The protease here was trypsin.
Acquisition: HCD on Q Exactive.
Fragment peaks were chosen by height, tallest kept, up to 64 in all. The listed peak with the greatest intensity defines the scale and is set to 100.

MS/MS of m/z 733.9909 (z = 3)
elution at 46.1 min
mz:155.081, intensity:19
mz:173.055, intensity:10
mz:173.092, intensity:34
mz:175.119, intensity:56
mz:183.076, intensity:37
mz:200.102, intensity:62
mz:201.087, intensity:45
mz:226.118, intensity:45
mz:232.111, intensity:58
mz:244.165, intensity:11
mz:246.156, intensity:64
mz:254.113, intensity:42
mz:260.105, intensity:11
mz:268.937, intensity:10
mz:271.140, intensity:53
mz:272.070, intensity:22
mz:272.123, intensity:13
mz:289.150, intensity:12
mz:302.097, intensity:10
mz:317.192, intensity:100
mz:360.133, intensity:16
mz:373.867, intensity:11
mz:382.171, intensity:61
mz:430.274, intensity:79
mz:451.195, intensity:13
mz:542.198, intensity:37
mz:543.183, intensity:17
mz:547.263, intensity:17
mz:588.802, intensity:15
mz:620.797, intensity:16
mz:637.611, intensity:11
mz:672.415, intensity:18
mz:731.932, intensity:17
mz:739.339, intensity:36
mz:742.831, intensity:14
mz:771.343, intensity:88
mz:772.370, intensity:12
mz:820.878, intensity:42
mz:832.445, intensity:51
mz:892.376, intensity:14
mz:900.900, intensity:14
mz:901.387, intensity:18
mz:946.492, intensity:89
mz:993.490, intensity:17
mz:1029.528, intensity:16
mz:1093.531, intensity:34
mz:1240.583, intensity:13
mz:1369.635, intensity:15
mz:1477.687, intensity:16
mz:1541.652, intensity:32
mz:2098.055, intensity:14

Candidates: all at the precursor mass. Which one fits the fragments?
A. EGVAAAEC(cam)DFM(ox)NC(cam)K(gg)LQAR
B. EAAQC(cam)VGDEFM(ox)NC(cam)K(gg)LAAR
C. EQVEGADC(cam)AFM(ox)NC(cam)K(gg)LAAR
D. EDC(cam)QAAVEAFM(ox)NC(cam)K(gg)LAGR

Answer: B (EAAQC(cam)VGDEFM(ox)NC(cam)K(gg)LAAR). Compare the matched b and y ions: 2 for A, 18 for B, 11 for C and 1 for D.

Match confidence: 99%
Peaks accounted for: 175.119 [y(1)], 246.156 [y(2)], 317.192 [y(3)], 430.274 [y(4)], 672.415 [y(5)], 832.445 [y(6)], 946.492 [y(7)], 1093.531 [y(8)], 547.263 [y(8)++], 1240.583 [y(9)], 620.797 [y(9)++], 1369.635 [y(10)], 742.831 [y(11)++], 771.343 [y(12)++], 820.878 [y(13)++], 900.900 [y(14)++], 201.087 [b(2)], 272.123 [b(3)], 1029.528 [y(8)-CH4SO], 588.802 [y(9)-CH4SO++], 1477.687 [y(12)-CH4SO], 892.376 [y(14)-NH3++], 183.076 [b(2)-H2O], 254.113 [b(3)-H2O], 382.171 [b(4)-H2O], 542.198 [b(5)-H2O], 543.183 [b(5)-NH3], 173.092 [a(2)], 173.055 [internal-GD], 200.102 [internal-AQ], 232.111 [internal-C(cam)V-CO], 260.105 [internal-C(cam)V], 271.140 [internal-AAQ], 302.097 [internal-GDE], 360.133 [internal-AQC(cam)]